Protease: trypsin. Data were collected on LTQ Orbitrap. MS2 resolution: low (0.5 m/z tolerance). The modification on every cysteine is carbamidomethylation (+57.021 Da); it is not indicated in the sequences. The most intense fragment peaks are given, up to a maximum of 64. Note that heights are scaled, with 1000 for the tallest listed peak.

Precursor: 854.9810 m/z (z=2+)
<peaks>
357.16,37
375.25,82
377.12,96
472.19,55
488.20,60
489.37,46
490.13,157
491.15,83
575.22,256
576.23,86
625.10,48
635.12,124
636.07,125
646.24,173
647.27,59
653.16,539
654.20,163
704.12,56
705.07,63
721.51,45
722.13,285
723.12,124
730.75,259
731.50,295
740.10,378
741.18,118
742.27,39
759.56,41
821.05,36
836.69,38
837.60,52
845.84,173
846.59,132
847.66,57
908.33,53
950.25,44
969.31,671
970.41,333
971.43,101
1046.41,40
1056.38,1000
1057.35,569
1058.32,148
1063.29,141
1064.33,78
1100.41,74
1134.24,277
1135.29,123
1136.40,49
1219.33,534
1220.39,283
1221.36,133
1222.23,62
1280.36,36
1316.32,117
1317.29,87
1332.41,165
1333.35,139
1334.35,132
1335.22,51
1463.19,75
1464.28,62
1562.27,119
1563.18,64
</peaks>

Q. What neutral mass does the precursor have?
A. Using (m/z − 1.00728) × 2, the mass is 1707.947 Da.

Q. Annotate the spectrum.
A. 488.20 [y4+], 575.22 [y5+], 646.24 [y6+], 969.31 [y9+], 1056.38 [y10+], 1219.33 [y11+], 1332.41 [y12+], 730.75 [y13++], 377.12 [b3+], 490.13 [b4+], 653.16 [b5+], 740.10 [b6+], 950.25 [b8+], 1063.29 [b9+], 1134.24 [b10+], 635.12 [b5-H2O+], 636.07 [b5-NH3+], 722.13 [b6-H2O+], 1046.41 [b9-NH3+], 1316.32 [b12-H2O+], 625.10 [a5+], 845.84 [precursor-H2O++], 846.59 [precursor-NH3++], 576.23 [y5+ iso1], 647.27 [y6+ iso1], 654.20 [b5+ iso1], 741.18 [b6+ iso1], 970.41 [y9+ iso1], 1057.35 [y10+ iso1], 1064.33 [b9+ iso1], 1135.29 [b10+ iso1], 1220.39 [y11+ iso1], 1317.29 [b12-H2O+ iso1], 1333.35 [y12+ iso1]

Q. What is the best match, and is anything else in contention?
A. TFQLYSPLLASIEVK 0.99

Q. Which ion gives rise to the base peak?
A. The peak at m/z 1056.38 is the ion y10+, which here means the last 10 residues (SPLLASIEVK), charge 1+.

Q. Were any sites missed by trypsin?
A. Count: 0.